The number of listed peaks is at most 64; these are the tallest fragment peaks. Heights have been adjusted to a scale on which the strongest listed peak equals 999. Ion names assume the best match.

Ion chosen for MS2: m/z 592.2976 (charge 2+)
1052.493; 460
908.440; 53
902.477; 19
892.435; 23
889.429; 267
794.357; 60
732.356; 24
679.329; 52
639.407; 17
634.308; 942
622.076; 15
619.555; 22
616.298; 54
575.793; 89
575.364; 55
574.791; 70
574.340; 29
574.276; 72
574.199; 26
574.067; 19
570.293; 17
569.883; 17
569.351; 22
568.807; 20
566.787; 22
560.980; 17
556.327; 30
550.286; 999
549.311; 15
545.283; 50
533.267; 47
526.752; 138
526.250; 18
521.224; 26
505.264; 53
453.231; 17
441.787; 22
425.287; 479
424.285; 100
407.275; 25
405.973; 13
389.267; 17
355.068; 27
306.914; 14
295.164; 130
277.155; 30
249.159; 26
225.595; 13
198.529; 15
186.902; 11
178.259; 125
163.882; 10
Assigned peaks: 295.164 -> y(2)+, 453.231 -> y(4)+, 550.286 -> y(5)+, 679.329 -> y(6)+, 794.357 -> y(7)+, 277.155 -> b(2)+, 505.264 -> b(4)+, 634.308 -> b(5)+, 889.429 -> b(8)+, 1052.493 -> b(9)+, 616.298 -> b(5)-H2O+, 249.159 -> a(2)+
Peptide candidates: {"YLIDEPSAYL": "almost certain"}
Modifications: none
Formula: C56H82N10O18
Monoisotopic mass: 1182.5809 Da
Precursor error: -0.2 ppm
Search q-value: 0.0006
Source protein: ATP-binding cassette sub-family E member 1 (ABCE1, P61221)

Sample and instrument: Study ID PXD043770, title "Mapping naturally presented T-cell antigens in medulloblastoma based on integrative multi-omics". Sample source (organism): Homo sapiens. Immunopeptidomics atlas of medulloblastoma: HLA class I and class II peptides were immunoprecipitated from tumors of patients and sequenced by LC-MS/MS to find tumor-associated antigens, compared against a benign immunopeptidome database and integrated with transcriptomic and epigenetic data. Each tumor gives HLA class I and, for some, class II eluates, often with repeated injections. These are peptides measured without any protease digest. Fragment spectra were generated by CID and measured on Orbitrap Fusion Lumos.